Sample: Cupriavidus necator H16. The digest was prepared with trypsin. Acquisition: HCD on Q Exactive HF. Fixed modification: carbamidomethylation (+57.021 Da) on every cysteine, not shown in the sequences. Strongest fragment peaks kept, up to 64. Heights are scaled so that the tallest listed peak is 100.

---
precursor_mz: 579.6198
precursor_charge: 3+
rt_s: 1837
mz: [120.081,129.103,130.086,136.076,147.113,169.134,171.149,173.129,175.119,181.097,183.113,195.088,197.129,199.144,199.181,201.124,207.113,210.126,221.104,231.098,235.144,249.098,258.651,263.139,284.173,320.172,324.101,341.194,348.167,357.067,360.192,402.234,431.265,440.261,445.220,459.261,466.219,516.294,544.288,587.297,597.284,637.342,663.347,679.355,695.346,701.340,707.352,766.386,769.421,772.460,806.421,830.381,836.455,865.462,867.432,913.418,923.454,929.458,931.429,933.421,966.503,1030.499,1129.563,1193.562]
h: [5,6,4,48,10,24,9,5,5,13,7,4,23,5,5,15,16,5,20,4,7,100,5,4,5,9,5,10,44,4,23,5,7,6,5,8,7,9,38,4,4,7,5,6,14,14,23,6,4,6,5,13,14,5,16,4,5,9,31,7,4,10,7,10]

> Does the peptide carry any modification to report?
Yes - cyclisation to pyroglutamate on the N-terminus and oxidation on M11.

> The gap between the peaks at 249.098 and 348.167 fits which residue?
Delta = 99.069; match: valine (V) (residue mass 99.068).

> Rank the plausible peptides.
(pyro)-QHVPVYVTENM(ox)VGHK
Certainty: 0.99

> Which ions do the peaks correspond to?
  129.103 y1-H2O
  130.086 y1-NH3
  136.076 Y immonium
  147.113 y1
  169.134 VP-CO internal
  173.129 VT-CO internal
  183.113 VT-H2O internal
  195.088 GH internal
  197.129 VP internal
  201.124 VT internal
  221.104 a2
  231.098 TE internal
  235.144 VY-CO internal
  249.098 b2
  263.139 VY internal
  284.173 y2
  320.172 a3
  341.194 y3
  348.167 b3
  360.192 PVY internal
  440.261 y4
  445.220 b4
  459.261 VPVY internal
  466.219 y8++
  516.294 a5
  544.288 b5
  587.297 y5
  597.284 y10++
  637.342 y6-CH4SO
  663.347 y12-CH4SO++
  679.355 a6
  695.346 y12++
  701.340 y6
  707.352 b6
  766.386 y7-CH4SO
  806.421 b7
  830.381 y7
  867.432 y8-CH4SO
  913.418 y8-H2O
  931.429 y8
  966.503 y9-CH4SO
  1030.499 y9
  1129.563 y10-CH4SO
  1193.562 y10